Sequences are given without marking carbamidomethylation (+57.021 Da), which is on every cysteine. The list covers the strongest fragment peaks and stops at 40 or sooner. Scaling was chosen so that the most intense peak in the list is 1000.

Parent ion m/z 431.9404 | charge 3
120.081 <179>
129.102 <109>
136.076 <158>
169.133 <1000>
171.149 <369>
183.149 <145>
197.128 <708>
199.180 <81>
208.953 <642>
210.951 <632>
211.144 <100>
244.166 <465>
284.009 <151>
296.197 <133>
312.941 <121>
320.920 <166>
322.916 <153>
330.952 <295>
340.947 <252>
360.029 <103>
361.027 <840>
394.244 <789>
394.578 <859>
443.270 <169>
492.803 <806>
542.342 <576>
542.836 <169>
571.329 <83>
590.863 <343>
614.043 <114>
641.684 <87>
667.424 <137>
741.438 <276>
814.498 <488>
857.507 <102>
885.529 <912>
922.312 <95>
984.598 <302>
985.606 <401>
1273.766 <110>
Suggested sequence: LPVVAFGRPLPK [high, 99%]
Modifications: none
Monoisotopic mass: 1292.7969 Da
Precursor mass error: +1.9 ppm
Explained intensity: 48%
Observed mass: 1292.799 Da
Stretches of unproven order: G7-L10, P11-K12
Annotation:
m/z 244.166: y2+
m/z 667.424: y6+
m/z 814.498: y7+
m/z 885.529: y8+
m/z 443.270: y8++
m/z 984.598: y9+
m/z 492.803: y9++
m/z 542.342: y10++
m/z 590.863: y11++
m/z 394.244: y11+++
m/z 211.144: b2+
m/z 129.102: y1-H2O+
m/z 183.149: a2+
m/z 296.197: int. PVV
m/z 120.081: Imm-F
m/z 394.578: y11+++ M+1

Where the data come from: Sample species: Homo sapiens. Method used for fragmentation: HCD.